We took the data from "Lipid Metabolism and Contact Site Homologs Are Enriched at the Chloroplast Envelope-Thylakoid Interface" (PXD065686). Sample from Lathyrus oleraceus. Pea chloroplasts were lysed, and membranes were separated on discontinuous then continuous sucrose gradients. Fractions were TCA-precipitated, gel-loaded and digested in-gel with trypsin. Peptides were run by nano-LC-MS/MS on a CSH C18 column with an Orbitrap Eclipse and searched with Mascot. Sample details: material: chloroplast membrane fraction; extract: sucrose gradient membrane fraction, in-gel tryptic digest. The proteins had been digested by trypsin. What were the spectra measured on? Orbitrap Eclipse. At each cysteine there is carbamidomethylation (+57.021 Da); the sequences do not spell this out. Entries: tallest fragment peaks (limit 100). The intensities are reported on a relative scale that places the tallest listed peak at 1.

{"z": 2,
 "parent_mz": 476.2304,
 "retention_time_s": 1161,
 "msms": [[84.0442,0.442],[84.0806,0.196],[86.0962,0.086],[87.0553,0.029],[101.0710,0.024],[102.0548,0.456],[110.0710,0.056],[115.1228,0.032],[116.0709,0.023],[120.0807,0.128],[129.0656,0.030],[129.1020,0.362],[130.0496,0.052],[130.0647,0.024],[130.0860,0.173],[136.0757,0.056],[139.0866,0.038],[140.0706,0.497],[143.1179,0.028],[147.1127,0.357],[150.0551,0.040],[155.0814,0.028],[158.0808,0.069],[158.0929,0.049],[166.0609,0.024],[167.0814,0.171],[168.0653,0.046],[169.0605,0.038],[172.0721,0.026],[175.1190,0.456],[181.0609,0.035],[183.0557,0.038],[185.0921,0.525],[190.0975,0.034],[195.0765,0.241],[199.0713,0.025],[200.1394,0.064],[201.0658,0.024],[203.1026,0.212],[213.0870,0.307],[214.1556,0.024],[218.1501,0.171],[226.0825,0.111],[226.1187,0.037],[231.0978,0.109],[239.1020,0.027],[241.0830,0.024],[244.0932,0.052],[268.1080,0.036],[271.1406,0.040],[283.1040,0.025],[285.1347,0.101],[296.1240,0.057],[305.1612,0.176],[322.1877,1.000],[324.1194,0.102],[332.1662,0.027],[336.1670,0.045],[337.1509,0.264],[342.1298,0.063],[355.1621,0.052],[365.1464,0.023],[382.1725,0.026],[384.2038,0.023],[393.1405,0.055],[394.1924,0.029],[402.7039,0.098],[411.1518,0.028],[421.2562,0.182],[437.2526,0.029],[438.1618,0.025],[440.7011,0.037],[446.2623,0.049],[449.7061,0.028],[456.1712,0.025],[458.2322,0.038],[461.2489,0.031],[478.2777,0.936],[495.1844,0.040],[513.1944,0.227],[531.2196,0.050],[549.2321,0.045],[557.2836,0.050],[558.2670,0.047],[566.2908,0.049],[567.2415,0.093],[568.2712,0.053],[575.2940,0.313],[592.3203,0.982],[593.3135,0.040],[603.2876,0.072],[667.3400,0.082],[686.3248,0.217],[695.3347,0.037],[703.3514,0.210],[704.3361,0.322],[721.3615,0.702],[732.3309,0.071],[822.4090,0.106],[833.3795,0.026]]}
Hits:
1. ETENGVFR: very strong
Precursor error: +0.5 ppm
Intensity explained: 57%
Measured neutral mass: 950.446 Da
Residues whose order the peaks leave open: none
What each peak is: immonium E-H2O 84.0442, immonium N 87.0553, a1 102.0548, immonium F 120.0807, y1-NH3 158.0929, internal-NG 172.0721, y1 175.1190, a2 203.1026, b2-H2O 213.0870, internal-EN-H2O 226.0825, b2 231.0978, internal-EN 244.0932, internal-NGV 271.1406, y2-NH3 305.1612, y2 322.1877, b3-H2O 342.1298, y7-H2O++ 402.7039, y3 421.2562, b4-H2O 456.1712, y4-NH3 461.2489, y4 478.2777, b5-H2O 513.1944, y5-NH3 575.2940, y5 592.3203, y6-H2O 703.3514, y6-NH3 704.3361, y6 721.3615, y7 822.4090